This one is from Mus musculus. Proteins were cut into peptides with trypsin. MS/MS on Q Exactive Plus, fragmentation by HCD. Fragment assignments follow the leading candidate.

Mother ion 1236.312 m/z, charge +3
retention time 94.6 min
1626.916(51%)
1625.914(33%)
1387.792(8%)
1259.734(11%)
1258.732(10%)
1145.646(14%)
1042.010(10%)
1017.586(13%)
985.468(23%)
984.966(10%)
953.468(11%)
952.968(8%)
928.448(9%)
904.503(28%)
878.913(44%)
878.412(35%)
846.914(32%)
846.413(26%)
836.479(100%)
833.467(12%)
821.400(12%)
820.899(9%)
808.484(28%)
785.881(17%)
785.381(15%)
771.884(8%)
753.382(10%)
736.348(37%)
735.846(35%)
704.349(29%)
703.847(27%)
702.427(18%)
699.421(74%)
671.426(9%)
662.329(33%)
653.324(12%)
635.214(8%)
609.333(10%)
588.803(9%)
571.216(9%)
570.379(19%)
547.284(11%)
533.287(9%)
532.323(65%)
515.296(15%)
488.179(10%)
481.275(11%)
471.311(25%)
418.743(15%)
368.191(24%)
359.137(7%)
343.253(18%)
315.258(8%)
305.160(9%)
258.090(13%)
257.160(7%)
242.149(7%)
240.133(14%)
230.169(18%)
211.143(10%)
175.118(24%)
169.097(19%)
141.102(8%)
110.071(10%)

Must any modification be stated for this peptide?
Yes, modified as follows: a TMT 6/10/11-plex tag on the N-terminus, carbamidomethylation on C7 and oxidation on M10.

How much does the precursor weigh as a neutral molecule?
3705.914 Da, found by subtracting 1.00728 from the m/z and multiplying the difference by 3.

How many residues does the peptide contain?
31 amino acid residues.

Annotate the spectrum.
110.071 imm. H; 141.102 PA-CO internal; 169.097 PA internal; 175.118 y(1); 211.143 LP internal; 230.169 tag ion; 240.133 PAA internal; 242.149 QL internal; 258.090 PC[Carbamidomethyl] internal; 305.160 y(2)-NH3; 315.258 a(1); 343.253 b(1); 359.137 PC[Carbamidomethyl]T internal; 368.191 PAAQ internal; 418.743 b(5)²⁺; 471.311 b(2); 481.275 PAAQL internal; 488.179 PC[Carbamidomethyl]TE internal; 515.296 y(4)-NH3; 532.323 y(4); 547.284 b(7)²⁺; 570.379 b(3); 588.803 b(8)-H2O²⁺; 609.333 PAAQLQ internal; 635.214 PC[Carbamidomethyl]TEM[Oxidation] internal; 653.324 b(9)-H2O²⁺; 662.329 b(9)²⁺; 671.426 a(4); 699.421 b(4); 702.427 y(6); 735.846 b(10)²⁺; 736.348 b(10)²⁺ isotope; 785.381 b(11)²⁺; 785.881 b(11)²⁺ isotope; 808.484 a(5); 820.899 b(12)²⁺; 821.400 b(12)²⁺ isotope; 833.467 y(7); 836.479 b(5); 878.412 b(13)²⁺; 878.913 b(13)²⁺ isotope; 904.503 y(8); 984.966 b(15)²⁺; 985.468 b(15)²⁺ isotope; 1017.586 y(9); 1145.646 y(10); 1258.732 y(11); 1259.734 y(11) isotope; 1625.914 y(15); 1626.916 y(15) isotope

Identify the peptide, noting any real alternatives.
[TMT6plex]-LQVEHPC[Carbamidomethyl]TEM[Oxidation]VADVNLPAAQLQIAMGIPLFR - 0.99

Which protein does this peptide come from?
Acetyl-CoA carboxylase 1 (Acaca, Q5SWU9), residues 441 to 471.

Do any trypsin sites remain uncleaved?
None.